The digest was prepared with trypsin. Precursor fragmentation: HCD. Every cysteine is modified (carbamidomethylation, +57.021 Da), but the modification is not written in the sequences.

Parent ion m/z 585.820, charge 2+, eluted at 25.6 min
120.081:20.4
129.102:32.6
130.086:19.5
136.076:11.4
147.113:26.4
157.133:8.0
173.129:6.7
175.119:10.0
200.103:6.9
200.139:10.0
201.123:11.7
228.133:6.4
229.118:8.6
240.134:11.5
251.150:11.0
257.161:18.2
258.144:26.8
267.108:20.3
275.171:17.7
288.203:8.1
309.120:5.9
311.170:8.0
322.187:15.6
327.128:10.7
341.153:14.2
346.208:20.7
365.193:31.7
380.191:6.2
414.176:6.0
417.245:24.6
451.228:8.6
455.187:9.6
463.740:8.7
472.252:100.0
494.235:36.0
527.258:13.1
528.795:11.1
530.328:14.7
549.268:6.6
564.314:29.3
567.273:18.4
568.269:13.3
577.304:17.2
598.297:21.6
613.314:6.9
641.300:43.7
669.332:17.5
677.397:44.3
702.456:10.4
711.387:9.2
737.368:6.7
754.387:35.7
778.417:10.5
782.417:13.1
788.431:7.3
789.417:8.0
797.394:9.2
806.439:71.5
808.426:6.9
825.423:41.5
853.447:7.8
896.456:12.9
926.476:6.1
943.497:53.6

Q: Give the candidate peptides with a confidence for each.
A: [Carbamyl]-AIHEFLAAQK (prob. 90%)

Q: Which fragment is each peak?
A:
* 147.113 = y1
* 275.171 = y2
* 346.208 = y3
* 417.245 = y4
* 530.328 = y5
* 677.397 = y6
* 806.439 = y7
* 943.497 = y8
* 472.252 = y8++
* 528.795 = y9++
* 228.133 = b2
* 365.193 = b3
* 494.235 = b4
* 641.300 = b5
* 754.387 = b6
* 825.423 = b7
* 896.456 = b8
* 129.102 = y1-H2O
* 130.086 = y1-NH3
* 257.161 = y2-H2O
* 258.144 = y2-NH3
* 788.431 = y7-H2O
* 789.417 = y7-NH3
* 926.476 = y8-NH3
* 463.740 = y8-NH3++
* 200.139 = a2
* 577.304 = precursor-NH3++
* 200.103 = int. AQ
* 251.150 = int. IH
* 267.108 = int. HE
* 380.191 = int. IHE
* 414.176 = int. HEF
* 527.258 = int. IHEF
* 120.081 = imm F

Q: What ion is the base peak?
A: At m/z 472.252: y8++, corresponding to the last 8 residues (HEFLAAQK), charge 2+.

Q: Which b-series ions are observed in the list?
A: b2, b3, b4, b5, b6, b7 and b8.

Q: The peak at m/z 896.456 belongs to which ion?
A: Peak at m/z 896.456, assigned b8: the first 8 residues (AIHEFLAA), charge 1+.

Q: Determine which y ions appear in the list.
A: y1, y2, y3, y4, y5, y6, y7, y8 and y9.